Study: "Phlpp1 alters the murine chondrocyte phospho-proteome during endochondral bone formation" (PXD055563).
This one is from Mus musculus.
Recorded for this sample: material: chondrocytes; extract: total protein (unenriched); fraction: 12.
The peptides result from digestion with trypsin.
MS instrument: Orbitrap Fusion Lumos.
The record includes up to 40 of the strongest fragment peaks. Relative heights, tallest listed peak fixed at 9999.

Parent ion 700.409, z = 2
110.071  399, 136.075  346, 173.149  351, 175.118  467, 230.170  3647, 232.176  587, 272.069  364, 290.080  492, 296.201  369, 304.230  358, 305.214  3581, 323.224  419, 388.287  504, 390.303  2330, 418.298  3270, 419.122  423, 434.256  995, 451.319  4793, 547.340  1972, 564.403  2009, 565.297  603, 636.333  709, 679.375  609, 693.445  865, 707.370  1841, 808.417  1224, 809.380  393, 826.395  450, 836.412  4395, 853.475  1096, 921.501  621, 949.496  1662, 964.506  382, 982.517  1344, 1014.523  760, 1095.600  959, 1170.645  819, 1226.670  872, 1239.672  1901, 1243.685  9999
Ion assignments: 451.319: y1 +K[+304.2071], 564.403: y2 +L, 693.445: y3 +E, 434.256: b1 +[+304.2071]-E, 565.297: b2 +M, 636.333: b3 +A, 707.370: b4 +A, 836.412: b5 +E, 949.496: b6 +L, 679.375: a4, 808.417: a5, 921.501: a6, 305.214: intact tag
First choice: [+304.2071]-EMAAELK[+304.2071]
ID confidence: 95%
Could also be: -
Chemical formula: C49[13C]14H108N10[15N]4O18S; Share of listed intensity explained: 40%; Backbone bonds with an ion: 6 of 6; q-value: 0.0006; Neutral mass: 1398.803 Da; Residues whose order the peaks leave open: none